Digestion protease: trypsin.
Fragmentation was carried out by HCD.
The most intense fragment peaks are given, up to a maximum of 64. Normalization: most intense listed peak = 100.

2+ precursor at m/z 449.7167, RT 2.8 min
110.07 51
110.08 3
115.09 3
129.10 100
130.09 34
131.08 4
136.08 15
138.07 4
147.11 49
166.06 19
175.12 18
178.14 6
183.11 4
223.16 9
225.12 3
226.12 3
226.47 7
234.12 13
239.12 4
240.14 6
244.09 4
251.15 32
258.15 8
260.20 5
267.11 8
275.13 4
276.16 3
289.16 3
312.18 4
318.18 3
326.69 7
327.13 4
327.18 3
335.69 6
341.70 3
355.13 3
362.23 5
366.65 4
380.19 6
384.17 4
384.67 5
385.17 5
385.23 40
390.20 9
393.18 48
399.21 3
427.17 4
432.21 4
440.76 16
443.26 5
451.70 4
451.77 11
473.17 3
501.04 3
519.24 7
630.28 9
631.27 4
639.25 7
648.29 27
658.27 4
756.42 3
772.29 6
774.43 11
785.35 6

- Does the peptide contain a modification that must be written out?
  None.

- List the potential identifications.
  LHEENEK
Reliability: very strong
Runners-up: nothing close

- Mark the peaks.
  y1 +K at 147.11 | y3 +NE at 390.20 | y4 +E at 519.24 | y5 +E at 648.29 | y6 +H at 785.35 | y6++ at 393.18 | b2 +LH at 251.15 | b3 +E at 380.19 | y1-H2O at 129.10 | y1-NH3 at 130.09 | y2-H2O at 258.15 | y5-H2O at 630.28 | y6-H2O++ at 384.17 | y6-NH3++ at 384.67 | a2 at 223.16 | internal-HE-CO at 239.12 | internal-EN at 244.09 | internal-HE at 267.11 | immonium H at 110.07

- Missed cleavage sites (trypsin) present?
  No, none.